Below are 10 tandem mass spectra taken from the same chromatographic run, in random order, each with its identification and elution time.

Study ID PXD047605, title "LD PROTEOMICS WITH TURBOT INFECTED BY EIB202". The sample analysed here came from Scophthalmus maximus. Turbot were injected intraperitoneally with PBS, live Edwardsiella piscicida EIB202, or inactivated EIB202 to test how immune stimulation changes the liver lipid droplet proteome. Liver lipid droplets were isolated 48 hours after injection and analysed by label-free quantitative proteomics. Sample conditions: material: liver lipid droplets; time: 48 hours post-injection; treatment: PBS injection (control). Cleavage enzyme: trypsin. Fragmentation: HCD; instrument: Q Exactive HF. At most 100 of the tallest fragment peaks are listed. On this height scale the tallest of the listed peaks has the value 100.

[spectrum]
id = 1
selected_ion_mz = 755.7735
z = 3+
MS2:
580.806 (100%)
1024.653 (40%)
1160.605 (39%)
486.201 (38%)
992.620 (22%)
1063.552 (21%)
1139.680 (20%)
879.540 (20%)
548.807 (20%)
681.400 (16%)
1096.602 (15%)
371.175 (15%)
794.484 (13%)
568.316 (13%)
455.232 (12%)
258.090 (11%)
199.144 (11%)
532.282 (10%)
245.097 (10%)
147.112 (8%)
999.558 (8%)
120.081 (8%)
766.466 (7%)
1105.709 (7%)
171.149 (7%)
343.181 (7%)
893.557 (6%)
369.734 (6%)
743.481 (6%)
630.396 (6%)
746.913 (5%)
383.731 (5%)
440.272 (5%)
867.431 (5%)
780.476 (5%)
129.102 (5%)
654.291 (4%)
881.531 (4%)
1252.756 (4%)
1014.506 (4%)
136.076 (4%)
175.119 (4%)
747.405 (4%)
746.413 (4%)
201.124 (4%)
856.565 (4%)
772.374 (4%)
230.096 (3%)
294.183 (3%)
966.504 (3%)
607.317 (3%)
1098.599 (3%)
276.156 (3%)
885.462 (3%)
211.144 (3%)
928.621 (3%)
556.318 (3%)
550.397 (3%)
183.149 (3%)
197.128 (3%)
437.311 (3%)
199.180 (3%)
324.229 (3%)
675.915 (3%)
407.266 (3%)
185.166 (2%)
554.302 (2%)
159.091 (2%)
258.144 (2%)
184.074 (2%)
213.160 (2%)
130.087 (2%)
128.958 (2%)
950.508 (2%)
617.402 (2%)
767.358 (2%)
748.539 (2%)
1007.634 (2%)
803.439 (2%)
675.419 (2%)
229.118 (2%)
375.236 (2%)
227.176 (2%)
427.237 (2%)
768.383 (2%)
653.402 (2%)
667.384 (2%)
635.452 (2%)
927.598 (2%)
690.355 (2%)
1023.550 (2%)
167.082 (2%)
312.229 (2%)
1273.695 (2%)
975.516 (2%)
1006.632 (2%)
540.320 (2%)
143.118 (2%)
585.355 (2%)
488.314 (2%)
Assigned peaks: 147.112 y1, 276.156 y2, 607.317 y5, 867.431 y7, 966.504 y8, 1063.552 y9, 532.282 y9++, 1160.605 y10, 580.806 y10++, 1273.695 y11, 199.144 b2, 312.229 b3, 556.318 b5, 879.540 b8, 992.620 b9, 1105.709 b10, 129.102 y1-H2O, 130.087 y1-NH3, 258.144 y2-H2O, 690.355 y6-CH4SO, 803.439 y7-CH4SO, 999.558 y9-CH4SO, 548.807 y10-CH4SO++, 928.621 b9-CH4SO, 171.149 a2, 294.183 internal PPV, 324.229 internal PIL, 407.266 internal LPPV, 437.311 internal PILL, 455.232 internal LPM[Oxidation]P, 550.397 internal PILLL, 554.302 internal PPVIM[Oxidation], 568.316 internal PM[Oxidation]PIL, 681.400 internal PM[Oxidation]PILL
Sequence: VVLPM[Oxidation]PILLLPPVIM[Oxidation]SMLEK 95%; alternatively VVLPM[Oxidation]PILLLPPVIMSM[Oxidation]LEK 5%
Retention time: 86.7 min

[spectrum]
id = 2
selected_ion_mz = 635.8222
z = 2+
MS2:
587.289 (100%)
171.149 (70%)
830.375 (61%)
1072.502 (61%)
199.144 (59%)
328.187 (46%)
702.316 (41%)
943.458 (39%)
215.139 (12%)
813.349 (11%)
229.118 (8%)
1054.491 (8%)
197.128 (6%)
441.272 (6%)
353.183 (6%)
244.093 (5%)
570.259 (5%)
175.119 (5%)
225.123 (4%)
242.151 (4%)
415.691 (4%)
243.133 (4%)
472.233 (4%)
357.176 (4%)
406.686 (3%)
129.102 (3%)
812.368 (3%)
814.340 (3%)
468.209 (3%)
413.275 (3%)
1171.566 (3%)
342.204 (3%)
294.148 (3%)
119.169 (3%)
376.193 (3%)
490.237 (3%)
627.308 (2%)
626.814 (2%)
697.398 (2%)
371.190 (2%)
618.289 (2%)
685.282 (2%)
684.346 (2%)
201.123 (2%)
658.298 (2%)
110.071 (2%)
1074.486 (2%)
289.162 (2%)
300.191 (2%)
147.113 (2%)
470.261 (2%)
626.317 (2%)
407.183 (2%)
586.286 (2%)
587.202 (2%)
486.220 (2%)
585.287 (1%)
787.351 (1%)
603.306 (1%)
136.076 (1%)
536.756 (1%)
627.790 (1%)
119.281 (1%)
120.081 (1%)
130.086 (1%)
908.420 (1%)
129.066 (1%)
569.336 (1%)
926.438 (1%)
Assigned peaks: 175.119 y1, 289.162 y2, 376.193 y3, 490.237 y4, 587.289 y5, 294.148 y5++, 702.316 y6, 830.375 y7, 415.691 y7++, 943.458 y8, 472.233 y8++, 1072.502 y9, 536.756 y9++, 1171.566 y10, 586.286 y10++, 199.144 b2, 328.187 b3, 441.272 b4, 570.259 y5-NH3, 812.368 y7-H2O, 813.349 y7-NH3, 406.686 y7-H2O++, 926.438 y8-NH3, 1054.491 y9-H2O, 171.149 a2, 300.191 a3, 413.275 a4, 626.814 prec-H2O++, 627.308 prec-NH3++, 201.123 internal VE-CO, 215.139 internal EI-CO, 225.123 internal EI-H2O, 229.118 internal VE, 242.151 internal IQ, 243.133 internal EI, 244.093 internal QD, 342.204 internal VEI, 353.183 internal EIQ-H2O, 357.176 internal IQD, 371.190 internal EIQ, 470.261 internal VEIQ, 486.220 internal EIQD
Sequence: VVEIQDPNSNR 99%
Retention time: 11.4 min

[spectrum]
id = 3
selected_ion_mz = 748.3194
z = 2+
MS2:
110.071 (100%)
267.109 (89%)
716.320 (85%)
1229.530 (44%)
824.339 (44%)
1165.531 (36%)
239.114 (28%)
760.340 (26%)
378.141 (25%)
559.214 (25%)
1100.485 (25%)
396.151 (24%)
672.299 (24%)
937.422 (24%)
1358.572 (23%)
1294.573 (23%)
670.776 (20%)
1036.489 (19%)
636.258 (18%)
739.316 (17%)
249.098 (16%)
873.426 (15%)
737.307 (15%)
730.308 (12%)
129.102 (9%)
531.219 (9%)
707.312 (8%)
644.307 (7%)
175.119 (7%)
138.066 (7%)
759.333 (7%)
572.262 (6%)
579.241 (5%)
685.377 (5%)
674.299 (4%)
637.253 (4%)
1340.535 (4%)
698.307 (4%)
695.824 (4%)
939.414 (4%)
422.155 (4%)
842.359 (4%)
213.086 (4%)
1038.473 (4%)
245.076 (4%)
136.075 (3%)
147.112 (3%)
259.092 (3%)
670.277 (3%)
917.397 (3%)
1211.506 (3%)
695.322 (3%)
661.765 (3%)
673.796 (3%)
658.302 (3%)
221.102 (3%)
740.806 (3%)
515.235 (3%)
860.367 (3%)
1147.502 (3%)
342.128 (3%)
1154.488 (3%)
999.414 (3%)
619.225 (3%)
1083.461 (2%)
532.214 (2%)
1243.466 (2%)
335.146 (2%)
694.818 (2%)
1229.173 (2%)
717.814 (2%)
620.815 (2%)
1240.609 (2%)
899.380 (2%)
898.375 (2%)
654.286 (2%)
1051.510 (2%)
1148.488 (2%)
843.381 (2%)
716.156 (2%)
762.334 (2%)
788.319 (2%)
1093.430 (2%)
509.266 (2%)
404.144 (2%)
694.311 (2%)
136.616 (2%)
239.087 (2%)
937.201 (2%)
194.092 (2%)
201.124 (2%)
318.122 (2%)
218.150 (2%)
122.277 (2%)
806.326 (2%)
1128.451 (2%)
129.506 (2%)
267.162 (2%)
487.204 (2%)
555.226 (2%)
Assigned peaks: 175.119 y1, 335.146 y2, 579.241 y4, 636.258 y5, 737.307 y6, 824.339 y7, 937.422 y8, 1100.485 y9, 1229.530 y10, 1358.572 y11, 267.109 b2, 396.151 b3, 559.214 b4, 672.299 b5, 759.333 b6, 917.397 b8, 318.122 y2-NH3, 572.262 y5-CH4SO, 760.340 y7-CH4SO, 806.326 y7-H2O, 873.426 y8-CH4SO, 1036.489 y9-CH4SO, 1083.461 y9-NH3, 1165.531 y10-CH4SO, 1294.573 y11-CH4SO, 249.098 b2-H2O, 378.141 b3-H2O, 654.286 b5-H2O, 239.114 a2, 531.219 a4, 644.307 a5, 716.320 prec-CH4SO++, 739.316 prec-H2O++, 201.124 internal LS, 259.092 internal EE, 404.144 internal EEY-H2O, 422.155 internal EEY, 110.071 H immonium, 136.075 Y immonium
Sequence: HEEYLSTGPM[Oxidation]C[Carbamidomethyl]R 99%
Retention time: 8.3 min

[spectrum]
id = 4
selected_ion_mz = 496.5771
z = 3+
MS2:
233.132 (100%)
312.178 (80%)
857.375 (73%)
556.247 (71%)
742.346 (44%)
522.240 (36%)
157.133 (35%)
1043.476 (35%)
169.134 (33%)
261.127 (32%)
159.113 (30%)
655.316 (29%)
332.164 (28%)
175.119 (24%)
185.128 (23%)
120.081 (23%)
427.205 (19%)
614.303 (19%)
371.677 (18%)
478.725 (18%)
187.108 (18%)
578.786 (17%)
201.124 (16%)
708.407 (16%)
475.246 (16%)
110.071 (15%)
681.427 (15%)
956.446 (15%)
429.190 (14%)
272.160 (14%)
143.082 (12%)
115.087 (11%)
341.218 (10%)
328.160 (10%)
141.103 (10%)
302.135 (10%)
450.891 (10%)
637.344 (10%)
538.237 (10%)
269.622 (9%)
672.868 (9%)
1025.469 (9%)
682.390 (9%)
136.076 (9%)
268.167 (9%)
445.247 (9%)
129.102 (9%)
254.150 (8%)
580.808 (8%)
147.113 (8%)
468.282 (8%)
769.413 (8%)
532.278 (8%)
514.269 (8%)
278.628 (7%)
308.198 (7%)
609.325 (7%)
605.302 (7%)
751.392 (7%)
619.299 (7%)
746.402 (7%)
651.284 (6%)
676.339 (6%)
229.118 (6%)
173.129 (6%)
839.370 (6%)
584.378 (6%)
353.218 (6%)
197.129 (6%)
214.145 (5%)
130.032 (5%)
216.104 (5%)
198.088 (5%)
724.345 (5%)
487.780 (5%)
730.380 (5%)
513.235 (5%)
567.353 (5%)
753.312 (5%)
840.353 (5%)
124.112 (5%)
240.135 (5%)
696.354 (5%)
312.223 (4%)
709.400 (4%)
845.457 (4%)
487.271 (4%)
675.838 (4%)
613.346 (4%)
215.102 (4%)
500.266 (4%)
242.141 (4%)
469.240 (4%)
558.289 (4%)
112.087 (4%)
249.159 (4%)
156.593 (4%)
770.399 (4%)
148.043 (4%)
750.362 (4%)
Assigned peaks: 175.119 y1, 312.178 y2, 156.593 y2++, 427.205 y3, 556.247 y4, 278.628 y4++, 655.316 y5, 328.160 y5++, 742.346 y6, 371.677 y6++, 857.375 y7, 429.190 y7++, 956.446 y8, 478.725 y8++, 1043.476 y9, 522.240 y9++, 578.786 y10++, 614.303 y11++, 261.127 b2, 332.164 b3, 445.247 b4, 532.278 b5, 538.237 y4-H2O, 269.622 y4-H2O++, 724.345 y6-H2O, 839.370 y7-H2O, 840.353 y7-NH3, 1025.469 y9-H2O, 513.235 y9-H2O++, 605.302 y11-H2O++, 197.129 b2-CH4SO, 268.167 b3-CH4SO, 468.282 b5-CH4SO, 514.269 b5-H2O, 567.353 b6-CH4SO, 769.413 b8-CH4SO, 233.132 a2, 475.246 prec-CH4SO+++, 157.133 internal IA-CO, 159.113 internal SV-CO, 173.129 internal LS-CO, 185.128 internal IA, 187.108 internal SV, 201.124 internal LS, 215.102 internal VD, 229.118 internal VE, 254.150 internal ALS-H2O, 272.160 internal ALS, 302.135 internal SVD, 110.071 H immonium, 112.087 R-NH3 immonium
Sequence: M[Oxidation]IALSVDSVEDHR 99%
Retention time: 27.3 min

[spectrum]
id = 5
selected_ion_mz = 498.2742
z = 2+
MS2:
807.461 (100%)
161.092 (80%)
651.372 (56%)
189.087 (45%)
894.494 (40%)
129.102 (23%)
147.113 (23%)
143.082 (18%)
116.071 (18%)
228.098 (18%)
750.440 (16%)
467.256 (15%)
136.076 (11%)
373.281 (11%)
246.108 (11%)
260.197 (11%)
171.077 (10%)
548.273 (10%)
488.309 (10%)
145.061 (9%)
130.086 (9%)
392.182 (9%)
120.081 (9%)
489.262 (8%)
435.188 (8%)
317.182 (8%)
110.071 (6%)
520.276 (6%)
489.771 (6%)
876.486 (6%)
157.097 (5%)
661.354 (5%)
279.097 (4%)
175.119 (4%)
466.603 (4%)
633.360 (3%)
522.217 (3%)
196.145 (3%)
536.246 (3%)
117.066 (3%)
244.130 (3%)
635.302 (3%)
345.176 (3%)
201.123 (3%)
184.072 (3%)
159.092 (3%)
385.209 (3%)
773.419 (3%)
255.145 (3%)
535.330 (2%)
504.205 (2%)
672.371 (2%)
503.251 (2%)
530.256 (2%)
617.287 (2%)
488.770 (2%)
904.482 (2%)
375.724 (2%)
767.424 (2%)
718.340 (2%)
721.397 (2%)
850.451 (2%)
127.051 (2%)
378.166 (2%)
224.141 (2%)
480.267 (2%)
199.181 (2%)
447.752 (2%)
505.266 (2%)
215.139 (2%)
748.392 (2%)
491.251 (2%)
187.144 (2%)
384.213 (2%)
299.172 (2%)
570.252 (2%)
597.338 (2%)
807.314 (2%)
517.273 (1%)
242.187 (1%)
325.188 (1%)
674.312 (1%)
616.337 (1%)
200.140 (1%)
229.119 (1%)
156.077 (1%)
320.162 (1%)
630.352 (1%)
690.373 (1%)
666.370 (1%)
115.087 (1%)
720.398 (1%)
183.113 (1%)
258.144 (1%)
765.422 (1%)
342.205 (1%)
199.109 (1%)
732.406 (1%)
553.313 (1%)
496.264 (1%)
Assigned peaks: 147.113 y1, 260.197 y2, 373.281 y3, 488.309 y4, 651.372 y5, 750.440 y6, 375.724 y6++, 807.461 y7, 894.494 y8, 447.752 y8++, 189.087 b2, 246.108 b3, 345.176 b4, 129.102 y1-H2O, 130.086 y1-NH3, 242.187 y2-H2O, 633.360 y5-H2O, 317.182 y5-H2O++, 876.486 y8-H2O, 171.077 b2-H2O, 228.098 b3-H2O, 718.340 b7-H2O, 161.092 a2, 117.066 internal SG-CO, 127.051 internal SG-H2O, 145.061 internal SG, 157.097 internal GV, 201.123 internal DL-CO, 229.119 internal DL, 244.130 internal SGV, 279.097 internal YD, 320.162 internal GVY, 342.205 internal DLL, 378.166 internal VYD, 392.182 internal YDL, 435.188 internal GVYD, 491.251 internal VYDL, 505.266 internal YDLL, 136.076 Y immonium
Sequence: TSGVYDLLK 99%
Retention time: 38.1 min

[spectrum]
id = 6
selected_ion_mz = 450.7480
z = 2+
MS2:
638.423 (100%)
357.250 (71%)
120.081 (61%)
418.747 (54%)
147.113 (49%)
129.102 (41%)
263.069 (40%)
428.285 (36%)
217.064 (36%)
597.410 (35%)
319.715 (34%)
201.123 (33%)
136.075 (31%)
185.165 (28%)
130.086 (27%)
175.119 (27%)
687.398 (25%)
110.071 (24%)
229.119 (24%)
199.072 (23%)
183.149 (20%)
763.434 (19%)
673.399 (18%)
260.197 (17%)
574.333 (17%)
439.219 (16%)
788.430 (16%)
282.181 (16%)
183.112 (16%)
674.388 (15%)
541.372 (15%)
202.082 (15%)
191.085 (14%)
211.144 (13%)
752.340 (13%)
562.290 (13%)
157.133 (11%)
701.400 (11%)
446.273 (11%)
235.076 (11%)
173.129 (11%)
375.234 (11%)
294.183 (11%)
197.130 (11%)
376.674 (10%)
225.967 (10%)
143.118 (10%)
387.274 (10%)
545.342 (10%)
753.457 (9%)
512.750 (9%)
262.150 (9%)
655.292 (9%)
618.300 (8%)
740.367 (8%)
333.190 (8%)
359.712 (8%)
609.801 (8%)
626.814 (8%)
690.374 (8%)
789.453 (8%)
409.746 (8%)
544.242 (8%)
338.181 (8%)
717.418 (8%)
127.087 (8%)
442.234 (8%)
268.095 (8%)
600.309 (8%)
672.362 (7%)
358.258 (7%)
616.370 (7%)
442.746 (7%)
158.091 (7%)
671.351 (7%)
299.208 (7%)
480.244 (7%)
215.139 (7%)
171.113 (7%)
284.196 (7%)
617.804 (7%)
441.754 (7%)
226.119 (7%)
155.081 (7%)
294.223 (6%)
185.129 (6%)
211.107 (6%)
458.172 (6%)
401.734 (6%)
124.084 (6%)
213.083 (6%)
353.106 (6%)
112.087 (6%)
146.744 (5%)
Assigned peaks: 147.113 y1, 260.197 y2, 357.250 y3, 428.285 y4, 541.372 y5, 638.423 y6, 319.715 y6++, 753.457 y7, 263.069 b2, 544.242 b5, 129.102 y1-H2O, 130.086 y1-NH3, 199.072 b2-CH4SO, 480.244 b5-CH4SO, 235.076 a2, 418.747 prec-CH4SO++, 442.234 prec-NH3++, 282.181 internal PIA
Sequence: M[Oxidation]DPIAPLK 99%
Probably mixed in: LDVQLASR (2+, m/z 451.26): 175.119 y1, 229.119 b2, 262.150 y2, 333.190 y3, 446.273 y4, 574.333 y5, 673.399 y6, 788.430 y7
Retention time: 20.8 min

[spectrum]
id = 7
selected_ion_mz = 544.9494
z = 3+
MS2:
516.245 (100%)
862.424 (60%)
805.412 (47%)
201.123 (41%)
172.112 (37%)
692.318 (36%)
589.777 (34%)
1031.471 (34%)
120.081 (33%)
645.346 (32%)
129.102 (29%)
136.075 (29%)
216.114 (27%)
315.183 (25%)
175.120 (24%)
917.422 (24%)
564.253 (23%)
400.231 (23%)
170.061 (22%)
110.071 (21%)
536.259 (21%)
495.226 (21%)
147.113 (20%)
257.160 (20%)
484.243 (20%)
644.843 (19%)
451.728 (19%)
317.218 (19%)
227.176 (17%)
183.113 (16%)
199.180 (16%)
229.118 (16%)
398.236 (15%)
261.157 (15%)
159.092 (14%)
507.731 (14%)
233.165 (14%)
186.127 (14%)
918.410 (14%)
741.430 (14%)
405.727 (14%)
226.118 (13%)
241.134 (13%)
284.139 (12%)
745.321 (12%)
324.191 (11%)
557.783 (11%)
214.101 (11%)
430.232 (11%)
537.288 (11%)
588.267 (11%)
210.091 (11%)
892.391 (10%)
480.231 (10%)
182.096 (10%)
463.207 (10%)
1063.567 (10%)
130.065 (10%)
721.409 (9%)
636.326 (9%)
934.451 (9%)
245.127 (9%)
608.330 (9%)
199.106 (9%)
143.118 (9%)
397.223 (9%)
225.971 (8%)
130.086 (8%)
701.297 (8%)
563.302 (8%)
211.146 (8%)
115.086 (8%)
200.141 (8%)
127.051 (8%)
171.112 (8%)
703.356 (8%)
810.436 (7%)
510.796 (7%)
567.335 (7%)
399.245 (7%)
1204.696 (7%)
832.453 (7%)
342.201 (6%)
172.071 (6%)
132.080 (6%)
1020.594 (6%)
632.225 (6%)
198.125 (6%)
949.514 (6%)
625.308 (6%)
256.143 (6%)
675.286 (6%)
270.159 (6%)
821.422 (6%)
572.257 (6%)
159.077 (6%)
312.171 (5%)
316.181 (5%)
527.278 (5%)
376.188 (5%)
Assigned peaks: 147.113 y1, 261.157 y2, 376.188 y3, 588.267 y5, 1031.471 y9, 516.245 y9++, 589.777 y10++, 229.118 b2, 342.201 b3, 129.102 y1-H2O, 130.086 y1-NH3, 484.243 y9-CH4SO++, 507.731 y9-NH3++, 557.783 y10-CH4SO++, 324.191 b3-H2O, 563.302 b10-NH3++, 201.123 a2, 120.081 F immonium
Sequence: EVLLFPAM[Oxidation]KPDDNK 99%
Retention time: 35.0 min

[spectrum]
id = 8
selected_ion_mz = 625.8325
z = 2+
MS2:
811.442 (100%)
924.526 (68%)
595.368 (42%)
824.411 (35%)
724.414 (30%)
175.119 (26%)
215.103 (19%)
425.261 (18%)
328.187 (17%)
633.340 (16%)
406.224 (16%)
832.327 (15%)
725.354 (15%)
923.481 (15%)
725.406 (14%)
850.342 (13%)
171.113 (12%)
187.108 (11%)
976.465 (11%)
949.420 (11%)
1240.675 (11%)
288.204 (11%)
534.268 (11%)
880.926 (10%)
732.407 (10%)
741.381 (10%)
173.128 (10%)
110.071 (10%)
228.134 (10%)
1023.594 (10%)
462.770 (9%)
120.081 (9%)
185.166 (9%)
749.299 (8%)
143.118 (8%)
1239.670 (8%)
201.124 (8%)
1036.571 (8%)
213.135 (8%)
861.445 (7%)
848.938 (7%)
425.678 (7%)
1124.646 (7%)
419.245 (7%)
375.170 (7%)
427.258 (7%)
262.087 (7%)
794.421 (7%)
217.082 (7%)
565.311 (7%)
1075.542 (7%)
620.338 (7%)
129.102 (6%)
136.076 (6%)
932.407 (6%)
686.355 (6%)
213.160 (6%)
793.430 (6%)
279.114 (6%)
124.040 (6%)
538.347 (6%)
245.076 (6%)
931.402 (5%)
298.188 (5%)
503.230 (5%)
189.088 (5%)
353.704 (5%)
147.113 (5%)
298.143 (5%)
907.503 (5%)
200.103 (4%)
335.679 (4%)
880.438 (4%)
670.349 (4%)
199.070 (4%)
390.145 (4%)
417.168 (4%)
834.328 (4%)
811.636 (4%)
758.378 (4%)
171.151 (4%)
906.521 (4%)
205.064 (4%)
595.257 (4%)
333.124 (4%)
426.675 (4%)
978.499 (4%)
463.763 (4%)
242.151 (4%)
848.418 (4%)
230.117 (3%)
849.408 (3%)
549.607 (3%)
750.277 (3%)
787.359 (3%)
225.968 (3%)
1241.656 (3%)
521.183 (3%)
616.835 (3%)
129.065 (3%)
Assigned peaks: 175.119 y1, 565.311 y5, 725.354 y6, 824.411 y7, 923.481 y8, 1036.571 y9, 215.103 b2, 328.187 b3, 427.258 b4, 686.355 b6, 187.108 a2, 616.835 prec-H2O++, 120.081 F immonium
Sequence: DVLVVC[Carbamidomethyl]GSVFR 99%
Probably mixed in: IGGM[Oxidation]QMDTVLSEGLHLR (3+, m/z 624.98): 171.113 b2, 228.134 b3, 288.204 y2, 375.170 b4, 425.261 y3, 503.230 b5, 538.347 y4, 595.368 y5, 724.414 y6, 749.299 b7, 811.442 y7, 850.342 b8, 924.526 y8, 949.420 b9, 1023.594 y9, 1124.646 y10, 1239.670 y11
Retention time: 51.5 min

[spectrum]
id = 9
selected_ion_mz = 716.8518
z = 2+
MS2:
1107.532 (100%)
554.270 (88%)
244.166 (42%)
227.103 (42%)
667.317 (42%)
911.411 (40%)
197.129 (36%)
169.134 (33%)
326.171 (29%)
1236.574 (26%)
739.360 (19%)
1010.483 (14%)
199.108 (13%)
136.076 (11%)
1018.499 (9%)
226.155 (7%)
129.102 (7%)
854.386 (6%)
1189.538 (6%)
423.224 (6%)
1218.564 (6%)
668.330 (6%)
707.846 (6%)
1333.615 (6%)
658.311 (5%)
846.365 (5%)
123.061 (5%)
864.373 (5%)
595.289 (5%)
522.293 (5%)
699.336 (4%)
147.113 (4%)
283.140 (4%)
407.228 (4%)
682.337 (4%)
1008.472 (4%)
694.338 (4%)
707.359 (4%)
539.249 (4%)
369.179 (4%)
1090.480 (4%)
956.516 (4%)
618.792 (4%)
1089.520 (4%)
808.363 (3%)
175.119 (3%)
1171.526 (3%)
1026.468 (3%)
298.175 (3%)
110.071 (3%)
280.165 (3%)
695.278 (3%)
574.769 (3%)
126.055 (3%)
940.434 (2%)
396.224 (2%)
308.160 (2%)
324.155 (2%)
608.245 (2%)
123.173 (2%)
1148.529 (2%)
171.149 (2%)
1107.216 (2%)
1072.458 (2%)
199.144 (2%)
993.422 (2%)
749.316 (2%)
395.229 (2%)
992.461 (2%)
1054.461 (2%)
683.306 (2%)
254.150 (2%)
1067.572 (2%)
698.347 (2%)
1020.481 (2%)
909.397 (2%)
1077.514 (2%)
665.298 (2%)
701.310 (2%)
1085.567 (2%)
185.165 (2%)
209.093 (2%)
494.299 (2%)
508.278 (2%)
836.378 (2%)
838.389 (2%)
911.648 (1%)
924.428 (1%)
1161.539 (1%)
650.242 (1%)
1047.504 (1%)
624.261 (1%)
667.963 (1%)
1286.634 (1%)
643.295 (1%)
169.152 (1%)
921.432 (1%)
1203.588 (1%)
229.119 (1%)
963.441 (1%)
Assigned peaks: 147.113 y1, 244.166 y2, 407.228 y3, 508.278 y4, 682.337 y6, 739.360 y7, 854.386 y8, 911.411 y9, 1010.483 y10, 1107.532 y11, 554.270 y11++, 1236.574 y12, 618.792 y12++, 667.317 y13++, 197.129 b2, 326.171 b3, 423.224 b4, 522.293 b5, 694.338 b7, 838.389 b9, 1026.468 b11, 1189.538 b12, 129.102 y1-H2O, 226.155 y2-H2O, 836.378 y8-H2O, 992.461 y10-H2O, 1089.520 y11-H2O, 1218.564 y12-H2O, 658.311 y13-H2O++, 308.160 b3-H2O, 1008.472 b11-H2O, 1171.526 b12-H2O, 169.134 a2, 298.175 a3, 395.229 a4, 494.299 a5, 1161.539 a12, 707.846 prec-H2O++, 199.108 internal PE-CO, 209.093 internal PE-H2O, 227.103 internal PE, 254.150 internal PVG, 324.155 internal PEP, 369.179 internal PVGD, 136.076 Y immonium
Sequence: VPEPVGDGSSTYPK 99%
Retention time: 16.3 min

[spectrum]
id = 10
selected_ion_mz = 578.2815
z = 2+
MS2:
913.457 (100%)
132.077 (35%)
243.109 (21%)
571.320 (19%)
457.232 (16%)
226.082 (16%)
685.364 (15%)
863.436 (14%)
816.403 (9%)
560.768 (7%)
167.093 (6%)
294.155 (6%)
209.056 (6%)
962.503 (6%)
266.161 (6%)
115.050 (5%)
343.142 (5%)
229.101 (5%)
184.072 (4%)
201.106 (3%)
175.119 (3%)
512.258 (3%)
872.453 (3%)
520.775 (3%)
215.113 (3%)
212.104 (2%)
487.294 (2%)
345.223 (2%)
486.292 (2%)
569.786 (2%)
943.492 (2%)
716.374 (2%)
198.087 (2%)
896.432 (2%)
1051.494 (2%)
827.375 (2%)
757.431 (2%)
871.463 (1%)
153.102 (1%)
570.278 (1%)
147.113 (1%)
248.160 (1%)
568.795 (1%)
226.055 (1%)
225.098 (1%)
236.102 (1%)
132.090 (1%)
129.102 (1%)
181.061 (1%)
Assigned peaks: 175.119 y1, 345.223 y3, 571.320 y5, 685.364 y6, 816.403 y7, 913.457 y8, 457.232 y8++, 243.109 b2, 896.432 y8-NH3, 512.258 y9-H2O++, 225.098 b2-H2O, 226.082 b2-NH3, 215.113 a2, 201.106 internal PM-CO, 212.104 internal NP, 229.101 internal PM, 343.142 internal PMN
Sequence: NQPMNPEAVR 99%
Retention time: 10.2 min